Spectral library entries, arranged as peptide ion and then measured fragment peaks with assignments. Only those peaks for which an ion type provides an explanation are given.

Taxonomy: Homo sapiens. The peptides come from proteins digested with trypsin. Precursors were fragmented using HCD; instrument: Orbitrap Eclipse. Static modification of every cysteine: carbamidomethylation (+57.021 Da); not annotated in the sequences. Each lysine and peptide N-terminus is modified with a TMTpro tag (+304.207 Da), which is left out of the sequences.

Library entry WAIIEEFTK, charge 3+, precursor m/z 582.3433
120.08:526 (imm. F)
215.14:72 (IE-CO internal)
221.13:41 (FT-CO internal)
231.10:41 (EE-CO internal)
231.11:50 (FT-H2O internal)
241.08:88 (EE-H2O internal)
243.13:147 (IE internal)
249.12:59 (FT internal)
259.09:68 (EE internal)
276.69:39 (y2^2)
305.21:124 (cleaved tag)
451.32:614 (y1)
463.30:82 (a1)
491.29:230 (b1)
552.37:507 (y2)
562.33:831 (b2)
647.42:134 (a3)
675.41:999 (b3)
681.43:57 (y3-H2O)
699.44:149 (y3)
788.50:228 (b4)
828.47:55 (y4)
917.54:139 (b5)
939.51:38 (y5-H2O)
1046.58:132 (b6)
Conf.: firm

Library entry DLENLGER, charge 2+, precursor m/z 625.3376
158.09:76 (y1-NH3)
175.12:439 (y1)
187.07:36 (GE internal)
228.13:28 (NL internal)
243.13:25 (LE internal)
287.13:37 (y2-NH3)
304.16:31 (y2)
305.21:33 (cleaved tag)
344.16:102 (y3-NH3)
357.18:61 (LEN internal)
361.18:81 (y3)
420.24:254 (b1)
457.24:51 (y4-NH3)
474.27:92 (y4)
533.32:110 (b2)
571.28:101 (y5-NH3)
588.31:331 (y5)
616.33:51 (precursor-H2O^2)
634.37:35 (a3)
662.37:193 (b3)
717.35:50 (y6)
748.41:36 (a4)
776.41:329 (b4)
813.41:32 (y7-NH3)
830.43:999 (y7)
861.50:42 (a5)
889.49:70 (b5)
946.51:64 (b6)
Conf.: firm

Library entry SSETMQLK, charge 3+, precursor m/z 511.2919
205.10:48 (TM-CO internal)
226.16:19 (y1^2)
233.09:25 (TM internal)
260.11:76 (MQ internal)
282.70:26 (y2^2)
305.21:100 (cleaved tag)
392.24:105 (b1)
451.32:999 (y1)
461.27:52 (b2-H2O)
479.28:123 (b2)
564.40:587 (y2)
580.32:83 (a3)
590.31:35 (b3-H2O)
608.32:551 (b3)
674.45:25 (y3-H2O)
675.43:239 (y3-NH3)
681.37:118 (a4)
691.36:402 (b4-H2O)
692.46:150 (y3)
709.37:902 (b4)
812.41:55 (a5)
822.40:52 (b5-H2O)
823.50:19 (y4)
840.41:203 (b5)
940.47:20 (a6)
968.46:102 (b6)
Conf.: firm

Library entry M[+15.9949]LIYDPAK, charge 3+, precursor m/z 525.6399
136.08:331 (imm. Y)
141.10:136 (PA-CO internal)
169.10:68 (PA internal)
185.09:81 (DP-CO internal)
213.09:55 (DP internal)
279.10:88 (YD internal)
305.21:222 (cleaved tag)
310.21:542 (y3^2)
451.32:863 (y1)
452.25:858 (b1)
501.33:206 (b2-CH4SO)
522.35:712 (y2)
537.34:163 (a2)
565.33:999 (b2)
614.42:157 (b3-CH4SO)
619.41:779 (y3)
650.42:66 (a3)
678.41:350 (b3)
734.43:102 (y4)
841.48:35 (b4)
892.50:154 (b5-CH4SO)
897.49:62 (y5)
956.50:109 (b5)
Conf.: firm